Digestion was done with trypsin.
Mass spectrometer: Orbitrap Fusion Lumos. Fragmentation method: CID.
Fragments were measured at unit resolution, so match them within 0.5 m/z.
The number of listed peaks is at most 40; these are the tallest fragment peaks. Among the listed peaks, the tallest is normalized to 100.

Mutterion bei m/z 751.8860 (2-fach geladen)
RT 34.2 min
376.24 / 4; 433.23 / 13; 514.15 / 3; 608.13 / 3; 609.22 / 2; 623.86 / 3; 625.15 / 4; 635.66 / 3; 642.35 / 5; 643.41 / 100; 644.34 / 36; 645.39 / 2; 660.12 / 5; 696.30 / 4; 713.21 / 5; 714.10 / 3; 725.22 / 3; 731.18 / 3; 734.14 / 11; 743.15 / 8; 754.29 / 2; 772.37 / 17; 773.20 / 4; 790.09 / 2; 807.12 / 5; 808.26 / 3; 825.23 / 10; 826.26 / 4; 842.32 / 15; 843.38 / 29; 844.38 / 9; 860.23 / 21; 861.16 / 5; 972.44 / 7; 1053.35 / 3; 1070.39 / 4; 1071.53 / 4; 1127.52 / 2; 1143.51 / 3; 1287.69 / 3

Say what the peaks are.
376.24,y(1) +K(+229.16)
433.23,y(2) +G
643.41,y(4) +PL
772.37,y(5) +E
843.38,y(6) +A
972.44,y(7) +E
1143.51,y(9) +GN
1287.69,y(11) +GS
660.12,b(7)
731.18,b(8) +A
860.23,b(9) +E
1070.39,b(11) +PL
1127.52,b(12) +G
754.29,y(5)-H2O
514.15,b(6)-NH3
713.21,b(8)-H2O
842.32,b(9)-H2O
1053.35,b(11)-NH3
644.34,y(4) iso1
773.20,y(5) iso1
844.38,y(6) iso1
861.16,b(9) iso1
1071.53,b(11) iso1

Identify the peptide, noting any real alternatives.
1. SQGSGNEAEPLGK(+229.16) - 0.99